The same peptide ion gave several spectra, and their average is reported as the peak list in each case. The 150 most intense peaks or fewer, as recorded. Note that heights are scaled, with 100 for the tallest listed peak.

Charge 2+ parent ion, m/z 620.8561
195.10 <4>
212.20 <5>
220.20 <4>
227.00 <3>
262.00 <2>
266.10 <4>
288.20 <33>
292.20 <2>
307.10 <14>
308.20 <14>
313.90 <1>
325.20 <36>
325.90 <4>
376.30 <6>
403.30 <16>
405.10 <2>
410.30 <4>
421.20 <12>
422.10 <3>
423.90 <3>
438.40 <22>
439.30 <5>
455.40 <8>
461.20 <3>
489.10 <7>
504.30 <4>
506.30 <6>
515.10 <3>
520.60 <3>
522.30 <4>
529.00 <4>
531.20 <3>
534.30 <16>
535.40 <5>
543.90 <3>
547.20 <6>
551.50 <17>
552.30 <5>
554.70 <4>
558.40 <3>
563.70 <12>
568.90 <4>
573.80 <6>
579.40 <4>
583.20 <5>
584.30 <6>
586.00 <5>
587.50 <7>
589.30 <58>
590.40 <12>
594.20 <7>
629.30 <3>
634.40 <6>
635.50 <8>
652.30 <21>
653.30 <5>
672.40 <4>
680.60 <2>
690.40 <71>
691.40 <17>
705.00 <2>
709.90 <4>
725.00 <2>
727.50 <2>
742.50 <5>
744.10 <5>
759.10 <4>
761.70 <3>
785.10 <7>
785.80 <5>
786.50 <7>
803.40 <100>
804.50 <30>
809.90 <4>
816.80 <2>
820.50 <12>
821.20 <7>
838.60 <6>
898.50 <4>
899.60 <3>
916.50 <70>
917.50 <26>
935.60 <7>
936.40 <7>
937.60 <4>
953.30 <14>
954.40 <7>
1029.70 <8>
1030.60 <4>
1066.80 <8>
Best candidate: NPIILTWDLR, 99%
PTMs: none
Molecular formula: C58H93N15O15
Monoisotopic mass: 1239.6976 Da
Bonds covered: 8 of 9
Protein match: Protein transport protein sec31 (sec31, O13637)
Protein positions: 238-247
Matched peaks: {"195.10": "b2-NH3", "212.20": "b2", "288.20": "y2", "307.10": "b3-H2O", "325.20": "b3", "403.30": "y3", "410.30": "a4", "421.20": "b4-NH3", "422.10": "b4-NH3 M+1", "438.40": "b4", "439.30": "b4 M+1", "534.30": "b5-NH3", "535.40": "b5-NH3 M+1", "551.50": "b5", "563.70": "y9^2", "589.30": "y4", "590.40": "y4 M+1", "634.40": "b6-H2O", "635.50": "b6-NH3", "652.30": "b6", "653.30": "b6 M+1", "672.40": "y5-H2O", "690.40": "y5", "691.40": "y5 M+1", "803.40": "y6", "804.50": "y6 M+1", "820.50": "b7-H2O", "838.60": "b7", "898.50": "y7-H2O", "916.50": "y7", "917.50": "y7 M+1", "935.60": "b8-H2O", "936.40": "b8-NH3", "937.60": "b8-NH3 M+1", "953.30": "b8", "954.40": "b8 M+1", "1029.70": "y8", "1030.60": "y8 M+1"}

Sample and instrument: The sample was taken from Schizosaccharomyces pombe. The data were collected using CID fragmentation. Fragment m/z values are accurate only to about 0.5.